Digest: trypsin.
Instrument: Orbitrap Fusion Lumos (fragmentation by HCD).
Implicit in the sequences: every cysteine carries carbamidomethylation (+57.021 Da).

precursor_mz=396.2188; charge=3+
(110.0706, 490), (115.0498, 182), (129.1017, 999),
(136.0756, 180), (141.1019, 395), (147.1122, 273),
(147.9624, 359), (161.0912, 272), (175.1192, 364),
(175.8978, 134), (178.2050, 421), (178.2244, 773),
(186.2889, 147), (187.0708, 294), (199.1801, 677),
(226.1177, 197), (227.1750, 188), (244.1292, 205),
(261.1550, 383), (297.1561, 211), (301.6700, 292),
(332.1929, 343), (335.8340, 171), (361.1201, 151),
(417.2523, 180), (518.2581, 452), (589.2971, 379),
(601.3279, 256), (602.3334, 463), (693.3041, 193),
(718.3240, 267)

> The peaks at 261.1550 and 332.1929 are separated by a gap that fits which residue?
The distance between the peaks is 71.0379, which fits the residue mass of alanine (A), 71.0371.

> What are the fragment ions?
- y1 +K, 147.1122
- y2 +N, 261.1550
- y3 +A, 332.1929
- y5 +GE, 518.2581
- y6 +A, 589.2971
- y7 +E, 718.3240
- b2 +LL, 227.1750
- y1-H2O, 129.1017
- y2-NH3, 244.1292
- a2, 199.1801

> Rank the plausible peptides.
LLK[GG]EAGEANK (prob. 99%)

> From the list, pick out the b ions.
b2.

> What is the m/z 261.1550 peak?
m/z 261.1550, ion y2, the last 2 residues (NK), charge 1+.